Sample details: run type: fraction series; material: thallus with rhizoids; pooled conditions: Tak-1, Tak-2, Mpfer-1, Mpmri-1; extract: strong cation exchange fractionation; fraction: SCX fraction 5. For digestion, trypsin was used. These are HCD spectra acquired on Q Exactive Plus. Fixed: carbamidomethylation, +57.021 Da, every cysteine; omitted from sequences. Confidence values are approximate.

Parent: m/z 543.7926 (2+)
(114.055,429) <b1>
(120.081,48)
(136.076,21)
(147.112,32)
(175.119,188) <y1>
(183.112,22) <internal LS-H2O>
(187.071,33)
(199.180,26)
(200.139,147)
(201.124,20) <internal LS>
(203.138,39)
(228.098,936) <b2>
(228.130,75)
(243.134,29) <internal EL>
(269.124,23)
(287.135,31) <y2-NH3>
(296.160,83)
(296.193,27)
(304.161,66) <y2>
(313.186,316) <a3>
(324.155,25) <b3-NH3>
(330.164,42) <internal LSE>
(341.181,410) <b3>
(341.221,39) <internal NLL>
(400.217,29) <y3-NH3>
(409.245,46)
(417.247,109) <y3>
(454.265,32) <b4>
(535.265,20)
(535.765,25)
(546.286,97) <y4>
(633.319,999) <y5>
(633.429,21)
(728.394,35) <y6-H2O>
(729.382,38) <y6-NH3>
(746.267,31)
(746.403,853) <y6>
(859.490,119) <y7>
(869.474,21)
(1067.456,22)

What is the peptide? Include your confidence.
(+42.01)-ANLLSELER
How sure: firm

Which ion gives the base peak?
The peak at m/z 633.319 is y5: the last 5 residues (SELER), charge 1+.

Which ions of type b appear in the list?
b1, b2, b3 and b4.

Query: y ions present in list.
y1, y2, y3, y4, y5, y6 and y7.

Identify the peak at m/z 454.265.
m/z 454.265 represents b4, namely the first 4 residues (ANLL), charge 1+.